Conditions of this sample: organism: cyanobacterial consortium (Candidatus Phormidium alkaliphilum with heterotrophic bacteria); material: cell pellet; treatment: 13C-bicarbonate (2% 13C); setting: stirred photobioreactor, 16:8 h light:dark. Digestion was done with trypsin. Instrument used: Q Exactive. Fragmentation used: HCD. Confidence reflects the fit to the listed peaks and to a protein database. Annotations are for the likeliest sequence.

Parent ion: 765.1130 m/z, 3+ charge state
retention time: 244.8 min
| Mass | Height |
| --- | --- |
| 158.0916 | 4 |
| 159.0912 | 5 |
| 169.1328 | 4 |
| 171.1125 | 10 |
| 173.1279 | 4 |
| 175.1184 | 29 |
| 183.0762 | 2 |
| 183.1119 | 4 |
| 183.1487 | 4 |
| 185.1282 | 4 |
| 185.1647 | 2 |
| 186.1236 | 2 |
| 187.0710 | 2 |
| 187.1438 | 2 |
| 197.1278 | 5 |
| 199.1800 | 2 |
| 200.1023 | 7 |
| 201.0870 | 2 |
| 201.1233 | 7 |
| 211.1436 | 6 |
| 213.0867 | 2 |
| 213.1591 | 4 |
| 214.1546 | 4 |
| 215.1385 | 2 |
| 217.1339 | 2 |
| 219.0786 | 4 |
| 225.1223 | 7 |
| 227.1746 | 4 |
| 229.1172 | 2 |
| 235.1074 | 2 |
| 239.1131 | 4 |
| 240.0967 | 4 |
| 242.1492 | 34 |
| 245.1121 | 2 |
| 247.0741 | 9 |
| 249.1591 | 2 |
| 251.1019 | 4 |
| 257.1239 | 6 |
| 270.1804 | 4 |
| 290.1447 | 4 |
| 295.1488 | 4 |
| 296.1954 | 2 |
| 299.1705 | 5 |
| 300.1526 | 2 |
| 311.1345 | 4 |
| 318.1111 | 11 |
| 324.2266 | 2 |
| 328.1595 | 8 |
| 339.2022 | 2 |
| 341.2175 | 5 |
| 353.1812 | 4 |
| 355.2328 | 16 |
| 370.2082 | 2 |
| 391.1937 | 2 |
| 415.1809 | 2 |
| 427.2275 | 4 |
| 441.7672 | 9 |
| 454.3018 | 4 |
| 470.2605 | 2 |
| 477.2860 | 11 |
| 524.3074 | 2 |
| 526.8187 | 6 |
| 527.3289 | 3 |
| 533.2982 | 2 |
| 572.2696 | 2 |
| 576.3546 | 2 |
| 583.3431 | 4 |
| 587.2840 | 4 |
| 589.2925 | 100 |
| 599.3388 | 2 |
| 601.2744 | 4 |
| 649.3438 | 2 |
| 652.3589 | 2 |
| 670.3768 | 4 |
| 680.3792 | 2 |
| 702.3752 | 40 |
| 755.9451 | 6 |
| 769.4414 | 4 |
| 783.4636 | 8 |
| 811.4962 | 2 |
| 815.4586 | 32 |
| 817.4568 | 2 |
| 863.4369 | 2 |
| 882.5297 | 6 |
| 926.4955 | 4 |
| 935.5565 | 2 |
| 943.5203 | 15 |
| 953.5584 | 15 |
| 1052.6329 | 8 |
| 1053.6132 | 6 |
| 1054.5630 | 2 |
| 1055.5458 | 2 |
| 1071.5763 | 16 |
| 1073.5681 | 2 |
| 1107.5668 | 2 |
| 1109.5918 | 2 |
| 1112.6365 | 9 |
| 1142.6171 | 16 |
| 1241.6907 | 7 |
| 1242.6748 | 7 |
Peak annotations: 175.12 [y1 +R] | 290.14 [y2 +D] | 391.19 [y3 +T] | 589.29 [y5 +PT] | 295.15 [y5^2] | 702.38 [y6 +L] | 815.46 [y7 +L] | 943.52 [y8 +Q] | 1071.58 [y9 +Q] | 1142.62 [y10 +A] | 1241.69 [y11 +V] | 242.15 [b2 +IQ] | 355.23 [b3 +L] | 454.30 [b4 +V] | 583.34 [b5 +E] | 670.38 [b6 +S] | 783.46 [b7 +L] | 882.53 [b8 +V] | 953.56 [b9 +A] | 1052.63 [b10 +V] | 158.09 [y1-NH3] | 572.27 [y5-NH3] | 926.50 [y8-NH3] | 225.12 [b2-NH3] | 652.36 [b6-H2O] | 935.56 [b9-H2O] | 214.15 [a2] | 171.11 [int. VA] | 173.13 [int. SL-CO] | 183.11 [int. SL-H2O] | 183.15 [int. LP-CO] | 185.16 [int. LV-CO] | 199.18 [int. LL-CO] | 200.10 [int. AQ] | 201.12 [int. SL] | 211.14 [int. LP] | 213.16 [int. LV] | 227.17 [int. LL] | 229.12 [int. VE] | 257.12 [int. QQ] | 270.18 [int. VAV] | 299.17 [int. VAQ] | 300.15 [int. PTT] | 324.23 [int. LLP] | 328.16 [int. AQQ] | 341.22 [int. QLV] | 370.21 [int. QQL] | 415.18 [int. PTTD] | 427.23 [int. VAQQ] | 470.26 [int. QLVE]
Putative IDs:
1. IQLVESLVAVVAQQLLPTTDR	very high
Modified residues: none
Matched intensity: 73%
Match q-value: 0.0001
Measured neutral mass: 2292.317 Da